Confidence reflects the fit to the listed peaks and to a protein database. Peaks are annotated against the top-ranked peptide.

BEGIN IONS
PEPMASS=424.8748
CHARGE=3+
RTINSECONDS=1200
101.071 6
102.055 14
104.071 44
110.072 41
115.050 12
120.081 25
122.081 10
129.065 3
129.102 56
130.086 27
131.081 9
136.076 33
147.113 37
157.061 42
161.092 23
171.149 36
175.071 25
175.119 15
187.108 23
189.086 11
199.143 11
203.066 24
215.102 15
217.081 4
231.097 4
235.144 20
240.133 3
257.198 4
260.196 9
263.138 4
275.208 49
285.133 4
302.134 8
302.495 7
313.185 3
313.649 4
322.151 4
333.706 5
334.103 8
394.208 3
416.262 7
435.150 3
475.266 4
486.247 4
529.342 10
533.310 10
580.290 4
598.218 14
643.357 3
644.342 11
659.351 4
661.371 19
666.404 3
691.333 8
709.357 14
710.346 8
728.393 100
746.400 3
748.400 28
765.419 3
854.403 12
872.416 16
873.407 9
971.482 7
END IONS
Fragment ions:
m/z 147.11: y1+
m/z 275.21: y2+
m/z 709.36: y5+
m/z 872.42: y6+
m/z 971.48: y7+
m/z 486.25: y7++
m/z 203.07: b2+
m/z 302.13: b3+
m/z 129.10: y1-H2O+
m/z 130.09: y1-NH3+
m/z 257.20: y2-H2O+
m/z 475.27: y3-H2O+
m/z 691.33: y5-H2O+
m/z 854.40: y6-H2O+
m/z 175.07: a2+
m/z 435.15: int(TDW(+31.99))
m/z 598.22: int(YTDW(+31.99))
m/z 136.08: imm. Y
Suggested sequence: SDVVYTDW(+31.99)KK
Chance of being right: 90%
Could also be: none close
PTMs: dioxidation on W8 | Formula: C57H85N13O20 | Intensity explained: 35% | Bond coverage: 6 of 9 | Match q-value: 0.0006 | Source protein: Alpha-1-acid glycoprotein 1 (ORM1, P02763) | Protein positions: 171-180 | Stretches of unproven order: S1-D2, T6-W8

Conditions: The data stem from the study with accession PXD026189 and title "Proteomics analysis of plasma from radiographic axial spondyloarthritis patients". The sample derives from Homo sapiens. The sample: material: depleted plasma; treatment: adalimumab; clinical group: axial spondyloarthritis, non-responder. Cleaved with trypsin. Mass spectrometer used: Q Exactive HF.